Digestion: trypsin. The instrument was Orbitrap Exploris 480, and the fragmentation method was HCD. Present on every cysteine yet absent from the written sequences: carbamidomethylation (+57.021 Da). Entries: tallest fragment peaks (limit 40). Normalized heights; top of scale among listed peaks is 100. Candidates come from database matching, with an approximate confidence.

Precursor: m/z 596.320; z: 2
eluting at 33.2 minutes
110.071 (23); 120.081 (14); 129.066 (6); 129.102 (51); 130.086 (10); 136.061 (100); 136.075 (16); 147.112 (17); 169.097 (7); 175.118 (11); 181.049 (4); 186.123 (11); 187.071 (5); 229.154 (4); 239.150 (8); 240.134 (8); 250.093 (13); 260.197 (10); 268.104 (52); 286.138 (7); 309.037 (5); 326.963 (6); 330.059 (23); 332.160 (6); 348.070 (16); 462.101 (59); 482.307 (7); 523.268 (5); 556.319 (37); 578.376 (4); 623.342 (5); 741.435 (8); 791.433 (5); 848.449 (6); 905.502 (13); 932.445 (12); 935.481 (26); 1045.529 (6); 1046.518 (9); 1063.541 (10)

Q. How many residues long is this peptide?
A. Its length is 11 residues.

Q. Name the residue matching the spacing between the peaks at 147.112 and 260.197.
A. Taking the difference yields 113.085, in agreement with leucine or isoleucine (L/I), residue mass 113.084.

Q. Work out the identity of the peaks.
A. 129.102: y1-H2O, 935.481: y9, 147.112: y1, 120.081: Imm-F, 932.445: b9, 130.086: y1-NH3, 260.197: y2, 1063.541: y10, 1046.518: y10-NH3, 240.134: b2-NH3, 239.150: b2-H2O, 1045.529: b10, 848.449: y8, 523.268: b10^2+, 623.342: y5, 791.433: y7

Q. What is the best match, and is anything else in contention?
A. KQSGPASFEIK
Probability correct: 0.99